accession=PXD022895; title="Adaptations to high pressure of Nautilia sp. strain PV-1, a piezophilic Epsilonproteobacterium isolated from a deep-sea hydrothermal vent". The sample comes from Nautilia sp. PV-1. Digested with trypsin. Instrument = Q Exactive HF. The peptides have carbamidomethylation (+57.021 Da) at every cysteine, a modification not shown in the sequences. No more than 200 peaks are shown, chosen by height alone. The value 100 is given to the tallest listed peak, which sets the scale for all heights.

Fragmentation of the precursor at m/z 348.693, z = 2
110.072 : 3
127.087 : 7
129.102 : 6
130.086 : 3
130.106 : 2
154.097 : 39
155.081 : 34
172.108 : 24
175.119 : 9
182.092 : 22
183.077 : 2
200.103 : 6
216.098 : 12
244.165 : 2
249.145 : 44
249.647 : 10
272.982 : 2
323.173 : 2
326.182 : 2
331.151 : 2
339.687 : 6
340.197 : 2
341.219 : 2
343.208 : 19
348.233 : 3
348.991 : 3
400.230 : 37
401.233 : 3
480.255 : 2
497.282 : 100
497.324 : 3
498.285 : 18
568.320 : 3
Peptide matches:
  QAPGPAR [firm]
Modified residues: none
Chemical formula: C29H49N11O9
Theoretical neutral mass: 695.3715 Da
Intensity explained: 80%
Backbone bonds with an ion: 5 of 6
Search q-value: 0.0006
Source protein: Keratin, type I cytoskeletal 17 (KRT17, Q04695)
Protein positions: 123-129
Neutral mass: 695.371 Da
Residues whose order the peaks leave open: P5-A6
Peak identities:
127.09 → internal-PG-CO
155.08 → internal-PG
172.11 → a2
175.12 → y1
182.09 → b2-H2O
183.08 → b2-NH3
200.10 → b2
249.15 → y5²⁺
249.65 → y5²⁺ 13C
323.17 → internal-APGP
326.18 → y3-NH3
339.69 → p-H2O²⁺
343.21 → y3
400.23 → y4
401.23 → y4 13C
480.26 → y5-NH3
497.28 → y5
498.29 → y5 13C
568.32 → y6